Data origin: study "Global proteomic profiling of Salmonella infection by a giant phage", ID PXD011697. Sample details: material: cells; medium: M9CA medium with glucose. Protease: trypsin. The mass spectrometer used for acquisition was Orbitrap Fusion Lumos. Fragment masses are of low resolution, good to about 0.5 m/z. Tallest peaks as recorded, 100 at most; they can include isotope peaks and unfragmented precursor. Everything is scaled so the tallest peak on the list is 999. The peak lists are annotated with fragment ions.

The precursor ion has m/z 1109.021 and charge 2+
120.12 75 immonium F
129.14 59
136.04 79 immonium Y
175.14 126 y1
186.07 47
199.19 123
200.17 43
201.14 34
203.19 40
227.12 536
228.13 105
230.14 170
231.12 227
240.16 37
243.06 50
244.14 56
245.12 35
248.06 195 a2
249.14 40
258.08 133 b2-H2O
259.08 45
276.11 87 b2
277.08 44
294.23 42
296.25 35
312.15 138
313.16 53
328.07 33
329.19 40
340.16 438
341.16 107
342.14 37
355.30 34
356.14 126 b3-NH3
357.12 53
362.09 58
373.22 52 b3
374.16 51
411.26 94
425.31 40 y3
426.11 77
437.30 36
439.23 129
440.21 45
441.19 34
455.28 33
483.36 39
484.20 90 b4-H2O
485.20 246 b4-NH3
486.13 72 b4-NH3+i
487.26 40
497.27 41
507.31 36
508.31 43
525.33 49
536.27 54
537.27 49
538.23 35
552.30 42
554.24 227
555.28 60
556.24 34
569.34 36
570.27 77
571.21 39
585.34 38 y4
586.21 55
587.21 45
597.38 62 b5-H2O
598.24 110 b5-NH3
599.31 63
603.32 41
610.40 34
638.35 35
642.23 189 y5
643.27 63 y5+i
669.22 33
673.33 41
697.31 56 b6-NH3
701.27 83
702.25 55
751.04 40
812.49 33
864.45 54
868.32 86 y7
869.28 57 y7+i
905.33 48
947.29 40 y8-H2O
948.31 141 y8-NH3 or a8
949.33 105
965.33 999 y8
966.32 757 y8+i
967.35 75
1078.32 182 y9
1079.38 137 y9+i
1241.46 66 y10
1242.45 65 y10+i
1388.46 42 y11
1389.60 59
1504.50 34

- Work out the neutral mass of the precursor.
  A neutral mass of 2216.027 Da follows from (m/z − 1.00728) × 2.

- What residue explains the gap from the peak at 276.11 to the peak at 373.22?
  The match is proline (P): gap 97.11, residue mass 97.05.

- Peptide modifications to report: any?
  Yes, report carbamidomethylation on C15.

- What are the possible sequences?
  QFPEIVDFYLPPEGC(cam)SYR - very high, 99%